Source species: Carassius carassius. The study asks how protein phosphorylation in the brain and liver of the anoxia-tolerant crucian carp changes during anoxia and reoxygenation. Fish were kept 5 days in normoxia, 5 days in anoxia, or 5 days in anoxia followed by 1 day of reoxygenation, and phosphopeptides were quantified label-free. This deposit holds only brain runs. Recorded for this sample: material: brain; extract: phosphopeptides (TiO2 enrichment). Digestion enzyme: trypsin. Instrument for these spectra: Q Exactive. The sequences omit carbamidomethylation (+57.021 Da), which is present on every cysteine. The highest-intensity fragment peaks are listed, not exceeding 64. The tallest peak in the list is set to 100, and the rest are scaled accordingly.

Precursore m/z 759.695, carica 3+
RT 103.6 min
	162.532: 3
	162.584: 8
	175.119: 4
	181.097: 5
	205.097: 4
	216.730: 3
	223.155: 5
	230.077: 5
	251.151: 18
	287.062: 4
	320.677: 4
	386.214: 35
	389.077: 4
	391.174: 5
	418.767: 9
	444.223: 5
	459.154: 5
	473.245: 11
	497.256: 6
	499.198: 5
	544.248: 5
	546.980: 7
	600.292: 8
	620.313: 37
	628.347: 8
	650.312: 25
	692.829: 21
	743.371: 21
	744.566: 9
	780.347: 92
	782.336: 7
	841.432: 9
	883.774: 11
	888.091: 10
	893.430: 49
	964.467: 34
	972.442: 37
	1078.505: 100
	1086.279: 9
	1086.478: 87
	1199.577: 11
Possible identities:
1. HLYTLDGGDNINALCFSPNR - 0.99
PTMs: only the fixed ones | Elemental formula: C98H149N29O32S | Theoretical neutral mass: 2276.0644 Da | Cleavages seen: 13 of 19 | Observed mass: 2276.063 Da
Annotation: 1078.505 (y9), 780.347 (y6), 1086.478 (b10), 893.430 (y7), 620.313 (y5), 972.442 (b9), 386.214 (y3), 964.467 (y8), 692.829 (b13++), 743.371 (b6), 251.151 (b2), 1199.577 (b11), 473.245 (y4), 600.292 (b11++), 628.347 (b5), 497.256 (b4-H2O), 230.077 (internal DN), 223.155 (a2), 175.119 (y1)